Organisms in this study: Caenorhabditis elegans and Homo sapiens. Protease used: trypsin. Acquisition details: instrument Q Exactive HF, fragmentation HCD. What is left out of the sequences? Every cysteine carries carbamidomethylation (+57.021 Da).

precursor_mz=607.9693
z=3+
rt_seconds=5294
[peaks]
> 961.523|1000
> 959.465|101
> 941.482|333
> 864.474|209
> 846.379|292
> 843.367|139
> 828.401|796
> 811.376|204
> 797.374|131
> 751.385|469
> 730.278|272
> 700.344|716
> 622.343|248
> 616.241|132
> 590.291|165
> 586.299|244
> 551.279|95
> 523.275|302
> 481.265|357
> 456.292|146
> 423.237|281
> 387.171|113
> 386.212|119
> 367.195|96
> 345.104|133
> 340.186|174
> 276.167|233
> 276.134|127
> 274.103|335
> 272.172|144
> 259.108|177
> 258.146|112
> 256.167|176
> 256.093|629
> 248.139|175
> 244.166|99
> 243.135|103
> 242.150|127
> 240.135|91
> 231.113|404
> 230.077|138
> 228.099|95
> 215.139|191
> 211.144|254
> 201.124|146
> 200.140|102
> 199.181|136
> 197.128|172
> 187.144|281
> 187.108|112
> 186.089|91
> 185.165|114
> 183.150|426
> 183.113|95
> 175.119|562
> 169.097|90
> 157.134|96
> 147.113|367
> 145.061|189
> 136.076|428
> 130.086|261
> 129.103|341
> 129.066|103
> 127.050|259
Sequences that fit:
- QFQDDNIPIEVHNPR (confidence 0.99)
Calculated monoisotopic mass: 1820.8806 Da
Mass error: +3.0 ppm
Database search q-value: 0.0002
Protein's organism: Caenorhabditis elegans
Precursor neutral mass: 1820.886 Da
Peak annotations: y8 at 961.523, y1 at 175.119, y6 at 751.385, y8^2 at 481.265, y4 at 523.275, b6-18 at 730.278, y5 at 622.343, y7 at 864.474, b2-17 at 259.108, a2 at 248.139, int. PIE at 340.186, y2 at 272.172, b7-18 at 843.367, int. DDN at 345.104, b5-18 at 616.241, b2 at 276.134, y3 at 386.212, b3-17 at 387.171, y6-18^2 at 367.195
Probably mixed in: GSELQNYFTR (2+), giving b2 at 145.061, b3 at 274.103, y2 at 276.167, y3 at 423.237, y4 at 586.299, y5 at 700.344, y6 at 828.401, y7 at 941.482